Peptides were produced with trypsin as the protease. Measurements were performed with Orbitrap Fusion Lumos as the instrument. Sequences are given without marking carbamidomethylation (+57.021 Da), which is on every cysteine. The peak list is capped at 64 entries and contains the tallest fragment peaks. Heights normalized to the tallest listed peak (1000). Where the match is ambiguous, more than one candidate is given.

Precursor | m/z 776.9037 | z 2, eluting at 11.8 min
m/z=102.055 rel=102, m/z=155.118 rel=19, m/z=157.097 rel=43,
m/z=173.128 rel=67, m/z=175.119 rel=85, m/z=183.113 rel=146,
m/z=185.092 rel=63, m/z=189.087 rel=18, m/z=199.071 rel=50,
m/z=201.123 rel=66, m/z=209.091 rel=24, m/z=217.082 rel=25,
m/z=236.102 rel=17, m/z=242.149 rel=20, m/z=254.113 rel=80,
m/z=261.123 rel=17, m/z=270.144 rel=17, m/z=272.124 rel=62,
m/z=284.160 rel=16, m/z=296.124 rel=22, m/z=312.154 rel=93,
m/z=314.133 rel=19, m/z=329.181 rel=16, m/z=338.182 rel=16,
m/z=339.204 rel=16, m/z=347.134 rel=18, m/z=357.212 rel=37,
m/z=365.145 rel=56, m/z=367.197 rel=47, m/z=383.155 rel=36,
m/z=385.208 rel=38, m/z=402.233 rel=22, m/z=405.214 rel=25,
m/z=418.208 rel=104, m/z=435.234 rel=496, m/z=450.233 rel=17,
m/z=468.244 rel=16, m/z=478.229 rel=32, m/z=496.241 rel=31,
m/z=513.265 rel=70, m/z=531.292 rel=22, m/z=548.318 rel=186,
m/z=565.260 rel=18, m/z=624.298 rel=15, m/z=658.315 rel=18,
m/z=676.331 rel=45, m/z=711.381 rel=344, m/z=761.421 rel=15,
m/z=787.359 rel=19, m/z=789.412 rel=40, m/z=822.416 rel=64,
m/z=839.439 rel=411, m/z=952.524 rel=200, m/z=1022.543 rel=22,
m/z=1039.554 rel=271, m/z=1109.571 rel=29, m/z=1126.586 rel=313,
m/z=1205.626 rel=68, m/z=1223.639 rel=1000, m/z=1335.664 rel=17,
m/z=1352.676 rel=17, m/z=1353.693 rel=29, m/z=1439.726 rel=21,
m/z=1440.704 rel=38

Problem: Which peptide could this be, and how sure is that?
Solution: LSEPSSLQYLPYR
Probability: 99%

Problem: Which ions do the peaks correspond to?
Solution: 102.055 is imm(E), 157.097 is internal PS-CO, 173.128 is a2, 175.119 is y1, 183.113 is b2-H2O, 185.092 is internal PS, 189.087 is internal SE-CO, 199.071 is internal SE-H2O, 201.123 is b2, 217.082 is internal SE, 242.149 is internal LQ, 254.113 is internal PSS-H2O, 261.123 is internal PY, 272.124 is internal PSS, 296.124 is internal SEP-H2O, 312.154 is b3-H2O, 314.133 is internal SEP, 329.181 is internal SLQ, 338.182 is y2, 385.208 is internal PSSL, 405.214 is internal LQY, 418.208 is y3-NH3, 435.234 is y3, 496.241 is b5-H2O, 513.265 is internal PSSLQ, 531.292 is y4-NH3, 548.318 is y4, 676.331 is internal PSSLQY, 711.381 is y5, 822.416 is y6-NH3, 839.439 is y6, 952.524 is y7, 1039.554 is y8, 1109.571 is y9-NH3, 1126.586 is y9, 1205.626 is y10-H2O, 1223.639 is y10, 1335.664 is y11-NH3, 1352.676 is y11, 1439.726 is y12